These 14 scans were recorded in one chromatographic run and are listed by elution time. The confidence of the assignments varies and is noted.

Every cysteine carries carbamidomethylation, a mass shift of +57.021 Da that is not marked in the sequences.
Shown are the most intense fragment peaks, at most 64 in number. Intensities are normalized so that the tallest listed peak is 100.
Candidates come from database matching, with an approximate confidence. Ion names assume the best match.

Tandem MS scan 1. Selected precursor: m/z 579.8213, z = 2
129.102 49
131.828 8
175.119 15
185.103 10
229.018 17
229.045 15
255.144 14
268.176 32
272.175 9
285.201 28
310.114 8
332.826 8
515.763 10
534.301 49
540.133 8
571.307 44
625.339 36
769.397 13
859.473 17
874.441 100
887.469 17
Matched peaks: y1 +R at 175.119; y4 +YVP at 534.301; y8 at 874.441; b2 +KR at 285.201; b6 at 625.339; b8 +YV at 887.469; y2-NH3 at 255.144; b2-NH3 at 268.176; a8 at 859.473; precursor-NH3^2+ at 571.307
Call: KRPAGDYVPR
ID confidence: 0.90
Other possibilities: -
Elemental formula: C51H83N17O14
Precursor mass error: -2.2 ppm
Protein: Transcription elongation factor A protein-like 6 (TCEAL6, Q6IPX3)
Protein positions: 99-108

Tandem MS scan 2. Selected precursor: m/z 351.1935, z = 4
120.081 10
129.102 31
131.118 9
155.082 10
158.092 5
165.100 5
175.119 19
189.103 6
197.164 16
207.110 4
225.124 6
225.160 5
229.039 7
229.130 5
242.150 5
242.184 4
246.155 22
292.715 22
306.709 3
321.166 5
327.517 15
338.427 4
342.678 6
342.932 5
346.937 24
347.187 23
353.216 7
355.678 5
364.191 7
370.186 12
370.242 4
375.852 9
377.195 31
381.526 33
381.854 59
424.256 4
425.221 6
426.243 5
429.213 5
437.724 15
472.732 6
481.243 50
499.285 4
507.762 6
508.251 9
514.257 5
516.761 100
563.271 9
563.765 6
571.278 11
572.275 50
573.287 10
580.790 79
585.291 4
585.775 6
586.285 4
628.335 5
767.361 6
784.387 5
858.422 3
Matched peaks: y1 +R at 175.119; y2 +A at 246.155; y3 +M at 377.195; y3^2+ at 189.103; y4 +H at 514.257; y5 +G at 571.278; y6^2+ +R at 364.191; y7^2+ +F at 437.724; y8^2+ +S at 481.243; y8^3+ at 321.166; y9^2+ +A at 516.761; y10^2+ +Q at 580.790; y11^3+ +I at 425.221; b2 +KI at 242.184; b3 +Q at 370.242; y1-NH3 at 158.092; y2-NH3 at 229.130; y6-NH3^2+ at 355.678; y7-NH3^2+ at 429.213; y8-NH3^2+ at 472.732; y9-H2O^2+ at 507.762; y9-NH3^2+ at 508.251; y10-NH3^2+ at 572.275; y11-H2O^2+ at 628.335; b2-NH3 at 225.160; b3-NH3 at 353.216; b4-NH3 at 424.256; precursor-NH3^4+ at 346.937; int(IQ) at 242.150; immonium F at 120.081; precursor-NH3^4+ isotope at 347.187
Call: KIQASFRGHMAR
ID confidence: 0.99
Other possibilities: -
Elemental formula: C60H100N22O15S
Precursor mass error: -0.7 ppm
Protein: Neurogranin (NRGN, Q92686)
Protein positions: 32-43

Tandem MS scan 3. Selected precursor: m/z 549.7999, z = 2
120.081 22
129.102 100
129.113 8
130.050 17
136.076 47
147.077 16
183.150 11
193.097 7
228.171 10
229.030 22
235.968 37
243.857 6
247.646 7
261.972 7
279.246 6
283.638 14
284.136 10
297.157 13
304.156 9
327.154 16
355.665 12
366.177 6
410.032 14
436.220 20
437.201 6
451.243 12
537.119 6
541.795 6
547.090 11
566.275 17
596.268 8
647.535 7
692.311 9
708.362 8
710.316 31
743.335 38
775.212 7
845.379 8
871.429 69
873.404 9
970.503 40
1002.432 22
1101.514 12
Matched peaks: y4 at 596.268; y5 +F at 743.335; y6 +K at 871.429; y6^2+ at 436.220; y7 +V at 970.503; b2 +KV at 228.171; immonium F at 120.081; immonium R at 129.113; immonium Y at 136.076
Call: KVKFEERY
ID confidence: 0.99
Other possibilities: -
Elemental formula: C51H79N13O14
Precursor mass error: -1.5 ppm
Protein: Large ribosomal subunit protein eL27 (RPL27, P61353)
Protein positions: 115-122

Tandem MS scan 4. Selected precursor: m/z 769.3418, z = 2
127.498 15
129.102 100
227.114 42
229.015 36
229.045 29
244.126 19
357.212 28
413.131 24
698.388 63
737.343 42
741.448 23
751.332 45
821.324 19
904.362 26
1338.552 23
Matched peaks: y2 +HA at 227.114; y7 at 821.324; y12 at 1338.552; y8-CH4SO at 904.362; precursor-CH4SO^2+ at 737.343
Call: KAAADLM[Oxidation]AYCEAHA
ID confidence: 0.60
Other possibilities: something unlisted [0.40]

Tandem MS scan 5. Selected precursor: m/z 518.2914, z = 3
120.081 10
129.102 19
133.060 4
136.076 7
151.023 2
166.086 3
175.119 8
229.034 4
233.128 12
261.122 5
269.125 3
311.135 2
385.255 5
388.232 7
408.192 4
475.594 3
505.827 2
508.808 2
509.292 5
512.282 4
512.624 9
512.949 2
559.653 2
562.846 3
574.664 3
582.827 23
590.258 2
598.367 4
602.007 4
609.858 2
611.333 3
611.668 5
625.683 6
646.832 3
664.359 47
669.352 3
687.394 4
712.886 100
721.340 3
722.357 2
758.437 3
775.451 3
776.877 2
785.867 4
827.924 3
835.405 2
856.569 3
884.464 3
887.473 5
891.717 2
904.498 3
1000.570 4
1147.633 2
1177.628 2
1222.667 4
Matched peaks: y1 +R at 175.119; y3 +PI at 385.255; y6 +AYR at 775.451; y6^2+ at 388.232; y7 +E at 904.498; y8^2+ +L at 509.292; y9^2+ +F at 582.827; y10^2+ +Y at 664.359; y11^2+ +P at 712.886; y11^3+ at 475.594; y5-NH3 at 687.394; y7-NH3 at 887.473; y9-NH3 at 1147.633; int(PY-CO) at 233.128; int(PY) at 261.122; int(YF) at 311.135; int(PYF) at 408.192; immonium F at 120.081; immonium Y at 136.076
Call: KPYFLEAYRPIR
ID confidence: 0.99
Other possibilities: -
Elemental formula: C75H113N19O17
Precursor mass error: -2.5 ppm
Protein: Transitional endoplasmic reticulum ATPase (VCP, P55072)
Protein positions: 136-147

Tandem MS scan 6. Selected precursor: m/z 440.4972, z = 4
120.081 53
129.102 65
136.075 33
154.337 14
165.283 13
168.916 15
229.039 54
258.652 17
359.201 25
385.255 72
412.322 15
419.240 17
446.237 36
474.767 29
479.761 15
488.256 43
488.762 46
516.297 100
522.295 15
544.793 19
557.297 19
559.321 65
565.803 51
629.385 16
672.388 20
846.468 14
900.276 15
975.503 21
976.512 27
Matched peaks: y3 +IRP at 385.255; y4 +M at 516.297; y4^2+ at 258.652; y5 +L at 629.385; b8 at 976.512; b8^2+ at 488.762; b10^2+ +PG at 565.803; b8-H2O^2+ at 479.761; b10-NH3^2+ at 557.297; immonium Y at 136.075
Call: KYQDRLATPGLMIRP
ID confidence: 0.90
Other possibilities: -
Elemental formula: C78H131N23O21S
Precursor mass error: -0.8 ppm
Protein: Sodium/potassium-transporting ATPase subunit beta-2 (ATP1B2, P14415)
Protein positions: 72-86
Another precursor seems to contribute: KRASGQAFELILSPRS, 4+, precursor 440.75. Ions: y3 at 359.201; y4 at 446.237; y5 at 559.321; b9 at 975.503

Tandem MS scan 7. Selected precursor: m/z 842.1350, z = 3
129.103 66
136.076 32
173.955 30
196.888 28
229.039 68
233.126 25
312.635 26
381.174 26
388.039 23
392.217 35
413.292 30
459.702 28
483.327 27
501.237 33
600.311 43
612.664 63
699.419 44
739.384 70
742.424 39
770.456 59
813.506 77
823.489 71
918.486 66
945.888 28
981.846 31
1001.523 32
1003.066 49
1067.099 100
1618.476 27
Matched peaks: y3 +PYL at 392.217; b2^2+ +KK at 129.103; b18^2+ at 1003.066; b19^2+ +Q at 1067.099; immonium Y at 136.076
Call: KKAVTPAPPIKRWELSSDQPYL
ID confidence: 0.60
Other possibilities: something unlisted [0.40]

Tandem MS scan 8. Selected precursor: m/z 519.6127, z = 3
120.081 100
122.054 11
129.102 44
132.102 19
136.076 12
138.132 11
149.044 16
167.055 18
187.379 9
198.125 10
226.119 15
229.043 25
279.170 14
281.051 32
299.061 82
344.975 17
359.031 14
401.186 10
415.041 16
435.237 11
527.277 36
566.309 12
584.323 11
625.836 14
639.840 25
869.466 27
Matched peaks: y1 +I at 132.102; y2 +F at 279.170; b7 at 869.466; b7^2+ at 435.237; b9^2+ +PS at 527.277; b11^2+ +PQ at 639.840; b2-NH3 at 226.119; immonium F at 120.081
Call: KNREPLMPSPQFI
ID confidence: 0.90
Other possibilities: -
Elemental formula: C70H113N19O19S
Precursor mass error: -1.2 ppm
Protein: Mitochondrial import receptor subunit TOM70 (TOMM70, O94826)
Protein positions: 245-257

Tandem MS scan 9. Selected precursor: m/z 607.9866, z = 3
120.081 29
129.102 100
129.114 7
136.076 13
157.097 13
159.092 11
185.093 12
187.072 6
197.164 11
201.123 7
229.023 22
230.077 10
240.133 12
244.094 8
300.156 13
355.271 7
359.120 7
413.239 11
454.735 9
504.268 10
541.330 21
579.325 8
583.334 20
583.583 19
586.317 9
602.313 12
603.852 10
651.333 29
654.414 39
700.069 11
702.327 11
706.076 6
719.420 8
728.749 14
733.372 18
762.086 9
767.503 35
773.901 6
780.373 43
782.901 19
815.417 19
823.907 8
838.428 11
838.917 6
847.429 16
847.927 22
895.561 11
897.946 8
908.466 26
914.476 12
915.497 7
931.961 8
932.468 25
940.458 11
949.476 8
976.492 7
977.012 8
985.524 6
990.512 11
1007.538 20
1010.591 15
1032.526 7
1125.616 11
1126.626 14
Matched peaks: y4 at 504.268; y5 +F at 651.333; y6 +E at 780.373; y7 +K at 908.466; y7^2+ at 454.735; y8 +V at 1007.538; y12^2+ at 733.372; y13^2+ +V at 782.901; y14^2+ +E at 847.429; b6 at 702.327; b7 +I at 815.417; b8 +V at 914.476; b10^2+ +KE at 586.317; y8-NH3 at 990.512; y13-H2O^2+ at 773.901; y14-H2O^2+ at 838.428; y14-NH3^2+ at 838.917; b2-H2O at 240.133; precursor-NH3^3+ at 602.313; immonium F at 120.081; immonium R at 129.114; y14^2+ isotope at 847.927
Call: KEVTDEIVKEFMTPR
ID confidence: 0.99
Other possibilities: -
Elemental formula: C80H132N20O26S
Precursor mass error: +2.0 ppm
Protein: Tryptophan--tRNA ligase, cytoplasmic (WARS1, P23381)
Protein positions: 450-464

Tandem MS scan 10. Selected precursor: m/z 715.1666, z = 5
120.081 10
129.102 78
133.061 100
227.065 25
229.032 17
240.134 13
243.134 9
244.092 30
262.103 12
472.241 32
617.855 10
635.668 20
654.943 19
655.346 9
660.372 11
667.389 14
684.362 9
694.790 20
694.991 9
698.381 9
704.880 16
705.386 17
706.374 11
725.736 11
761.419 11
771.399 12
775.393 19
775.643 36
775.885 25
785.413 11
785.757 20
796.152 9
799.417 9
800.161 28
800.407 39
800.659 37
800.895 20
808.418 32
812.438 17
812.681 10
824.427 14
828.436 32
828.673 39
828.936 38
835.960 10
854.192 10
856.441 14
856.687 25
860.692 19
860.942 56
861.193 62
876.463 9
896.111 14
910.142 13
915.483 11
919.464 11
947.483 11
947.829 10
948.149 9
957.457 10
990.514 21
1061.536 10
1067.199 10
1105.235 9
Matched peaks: y1 +N at 133.061; y2 +E at 262.103; b4 at 472.241; b12^2+ at 655.346; b13^2+ +V at 704.880; b14^2+ +I at 761.419; b18^3+ at 660.372; b21^3+ +LM[Oxidation]D at 785.413; b22^3+ +E at 828.436; b25^3+ +GTD at 919.464; y2-H2O at 244.092; b2-H2O at 240.134; b13^2+ isotope at 705.386
Call: KEVDPQGQRTIGVITKLDLM[Oxidation]DEGTDARDVLEN
ID confidence: 0.90
Other possibilities: -
Elemental formula: C149H251N43O56S
Precursor mass error: +3.7 ppm
Protein: Dynamin-1 (DNM1, Q05193)
Protein positions: 191-222

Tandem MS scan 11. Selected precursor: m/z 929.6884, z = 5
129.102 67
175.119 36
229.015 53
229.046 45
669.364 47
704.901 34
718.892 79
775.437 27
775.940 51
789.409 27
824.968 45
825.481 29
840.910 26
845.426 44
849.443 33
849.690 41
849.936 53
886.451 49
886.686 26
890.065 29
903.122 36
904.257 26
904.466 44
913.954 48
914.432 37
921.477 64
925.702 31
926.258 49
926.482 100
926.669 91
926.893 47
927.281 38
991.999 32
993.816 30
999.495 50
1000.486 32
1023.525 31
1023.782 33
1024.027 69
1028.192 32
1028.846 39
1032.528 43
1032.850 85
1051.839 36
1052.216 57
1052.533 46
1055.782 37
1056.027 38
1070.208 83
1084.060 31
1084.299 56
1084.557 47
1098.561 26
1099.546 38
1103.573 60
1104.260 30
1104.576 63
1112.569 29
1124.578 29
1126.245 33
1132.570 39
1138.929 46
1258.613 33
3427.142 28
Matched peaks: y1 +R at 175.119; y22^3+ at 903.122; y25^3+ +STT at 999.495; y26^3+ +V at 1032.528; y27^3+ +I at 1070.208; b11^2+ at 669.364; b12^2+ +V at 718.892; b13^2+ +I at 775.437; b14^2+ +V at 824.968; b13^2+ isotope at 775.940
Call: KAIIEKEYQPHVIVSTTGPNPFTTLTDRELEEYRREVER
ID confidence: 0.60
Other possibilities: something unlisted [0.40]

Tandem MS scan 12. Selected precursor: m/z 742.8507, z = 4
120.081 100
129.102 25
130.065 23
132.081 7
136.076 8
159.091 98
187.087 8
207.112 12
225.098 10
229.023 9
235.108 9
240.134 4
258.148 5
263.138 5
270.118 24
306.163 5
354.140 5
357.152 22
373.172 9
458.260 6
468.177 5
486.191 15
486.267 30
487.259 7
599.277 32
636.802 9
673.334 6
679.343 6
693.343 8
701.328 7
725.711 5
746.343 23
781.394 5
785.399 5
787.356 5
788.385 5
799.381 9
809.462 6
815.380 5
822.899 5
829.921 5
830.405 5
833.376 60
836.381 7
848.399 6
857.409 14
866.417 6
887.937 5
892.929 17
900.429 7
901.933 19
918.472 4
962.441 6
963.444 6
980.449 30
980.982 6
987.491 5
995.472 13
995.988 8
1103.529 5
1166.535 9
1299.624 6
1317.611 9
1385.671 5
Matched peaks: y2 +HN at 270.118; y3 +S at 357.152; y4 +E at 486.191; y5 +L at 599.277; y6 +F at 746.343; y7 +S at 833.376; y8 +F at 980.449; y9 +W at 1166.535; b2 +KE at 258.148; b3 +D at 373.172; b3^2+ at 187.087; b7 at 799.381; b11^2+ at 636.802; b12 +I at 1385.671; b12^2+ at 693.343; b15^2+ +TTG at 822.899; b16^2+ +S at 866.417; b17^2+ +A at 901.933; b24^3+ at 900.429; y4-H2O at 468.177; y8-H2O at 962.441; b2-H2O at 240.134; b16-H2O^2+ at 857.409; b17-H2O^2+ at 892.929; int(FS-CO) at 207.112; int(SH) at 225.098; int(FS) at 235.108; int(ESH) at 354.140; immonium F at 120.081; immonium W at 159.091; y8-H2O isotope at 963.444
Call: KEDIPSEKSEEITTGSAWFSFLESHN
ID confidence: 0.99
Other possibilities: -
Elemental formula: C131H194N32O47
Precursor mass error: -1.3 ppm
Protein: Astrocytic phosphoprotein PEA-15 (PEA15, Q15121)
Protein positions: 28-53

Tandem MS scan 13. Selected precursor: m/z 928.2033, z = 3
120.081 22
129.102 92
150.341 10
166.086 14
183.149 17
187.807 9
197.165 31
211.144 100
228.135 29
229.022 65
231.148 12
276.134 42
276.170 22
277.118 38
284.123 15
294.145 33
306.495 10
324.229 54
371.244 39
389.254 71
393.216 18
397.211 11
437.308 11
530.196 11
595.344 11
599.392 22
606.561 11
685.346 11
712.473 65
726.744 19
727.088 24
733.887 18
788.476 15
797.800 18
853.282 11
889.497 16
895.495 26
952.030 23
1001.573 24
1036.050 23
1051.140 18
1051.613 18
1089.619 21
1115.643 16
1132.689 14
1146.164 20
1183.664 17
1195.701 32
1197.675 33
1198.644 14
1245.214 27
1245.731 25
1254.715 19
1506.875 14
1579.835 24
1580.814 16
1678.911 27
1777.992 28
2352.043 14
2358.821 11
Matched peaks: y1 +F at 166.086; y2 +Q at 294.145; y3 +V at 393.216; y18^2+ at 1036.050; y21^2+ +PLI at 1197.675; b2 +KF at 276.170; b3 +I at 389.254; b5 +PL at 599.392; b6 +I at 712.473; b19^2+ at 1089.619; b20^2+ +I at 1146.164; b21^2+ +V at 1195.701; b22^2+ +V at 1245.214; y2-H2O at 276.134; y2-NH3 at 277.118; b3-H2O at 371.244; int(PAD) at 284.123; int(IPL) at 324.229; int(PADI) at 397.211; int(PADIVV) at 595.344; immonium F at 120.081
Call: KFIPLIPIPERTTKPYPADIVVQF
ID confidence: 0.90
Other possibilities: -
Elemental formula: C135H212N30O33
Precursor mass error: +1.7 ppm
Protein: Contactin-1 (CNTN1, Q12860)
Protein positions: 225-248

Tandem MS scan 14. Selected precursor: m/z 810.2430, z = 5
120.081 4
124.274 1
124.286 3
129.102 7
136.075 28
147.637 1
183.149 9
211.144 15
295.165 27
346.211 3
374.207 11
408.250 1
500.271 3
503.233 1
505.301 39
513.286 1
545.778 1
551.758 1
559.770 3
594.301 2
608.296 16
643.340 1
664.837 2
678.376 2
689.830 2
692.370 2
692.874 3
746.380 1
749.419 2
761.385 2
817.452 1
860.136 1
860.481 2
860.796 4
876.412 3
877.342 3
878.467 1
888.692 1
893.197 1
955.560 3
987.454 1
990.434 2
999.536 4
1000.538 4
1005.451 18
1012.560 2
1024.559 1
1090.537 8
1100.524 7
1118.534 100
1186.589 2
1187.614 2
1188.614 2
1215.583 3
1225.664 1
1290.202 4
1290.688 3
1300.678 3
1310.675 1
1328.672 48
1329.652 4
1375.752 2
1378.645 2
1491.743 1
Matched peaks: y9 at 999.536; y9^2+ at 500.271; y11 +ST at 1187.614; y11^2+ at 594.301; y12 +I at 1300.678; b9 at 1024.559; b12^2+ +PYV at 692.370; b3-H2O^2+ at 120.081; immonium Y at 136.075; b12^2+ isotope at 692.874; y9 isotope at 1000.538; y11 isotope at 1188.614
Call: KAGPHKEIYPYVIQELRPTLNELGISTPEELGLDKV
ID confidence: 0.60
Other possibilities: something unlisted [0.40]

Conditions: Source organism: Homo sapiens. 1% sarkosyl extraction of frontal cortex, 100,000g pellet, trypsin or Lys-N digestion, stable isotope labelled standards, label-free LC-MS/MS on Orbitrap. Conditions of this sample: material: frontal cortex; clinical group: Alzheimer's disease. Protein digestion was performed with Lys-N. The instrument was Orbitrap Eclipse, and the fragmentation method was HCD.